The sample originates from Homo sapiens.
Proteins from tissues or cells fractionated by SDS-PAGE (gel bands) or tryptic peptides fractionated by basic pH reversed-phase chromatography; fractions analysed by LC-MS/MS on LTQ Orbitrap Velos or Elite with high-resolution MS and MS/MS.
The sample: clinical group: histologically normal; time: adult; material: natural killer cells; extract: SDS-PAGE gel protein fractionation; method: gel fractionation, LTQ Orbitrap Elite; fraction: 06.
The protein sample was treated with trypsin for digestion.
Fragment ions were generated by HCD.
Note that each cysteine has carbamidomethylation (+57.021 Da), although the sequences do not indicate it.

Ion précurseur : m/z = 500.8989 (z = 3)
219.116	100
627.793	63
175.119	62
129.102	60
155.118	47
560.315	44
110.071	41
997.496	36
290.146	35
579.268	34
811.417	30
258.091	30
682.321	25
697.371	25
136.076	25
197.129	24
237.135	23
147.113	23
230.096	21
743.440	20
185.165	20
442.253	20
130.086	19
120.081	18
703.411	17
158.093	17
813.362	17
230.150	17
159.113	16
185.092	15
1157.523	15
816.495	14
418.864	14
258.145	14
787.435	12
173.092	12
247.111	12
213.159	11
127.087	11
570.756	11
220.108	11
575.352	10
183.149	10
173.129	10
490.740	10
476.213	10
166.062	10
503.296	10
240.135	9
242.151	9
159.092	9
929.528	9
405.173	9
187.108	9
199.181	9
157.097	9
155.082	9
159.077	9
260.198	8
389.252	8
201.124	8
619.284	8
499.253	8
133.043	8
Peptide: M[Oxidation]VPCWNHGNITR (high)
Calculated mass: 1499.6762 Da; Error: -0.9 ppm; Intensity explained: 50%; Backbone bonds with an ion: 9 of 11; From protein: Phosphatidylinositol 3,4,5-trisphosphate 5-phosphatase 1 (INPP5D, Q92835); Position in protein: 1-12; Neutral mass: 1499.675 Da; Order not fixed by the main ion series: M1-V2, I10-T11
Peak annotations:
y1+	175.119
y3+	389.252
y4+	503.296
y5+	560.315
y6+	697.371
y7+	811.417
y8+	997.496
y8++	499.253
y9+	1157.523
y9++	579.268
y10++	627.793
y10+++	418.864
b2+	247.111
y1-NH3+	158.093
y8-NH3++	490.740
y9-NH3++	570.756
y10-NH3++	619.284
a2+	219.116
internal VP	197.129
internal PC-CO	230.096
internal PC	258.091
Imm-H	110.071
Imm-C(cam)	133.043
Imm-W	159.092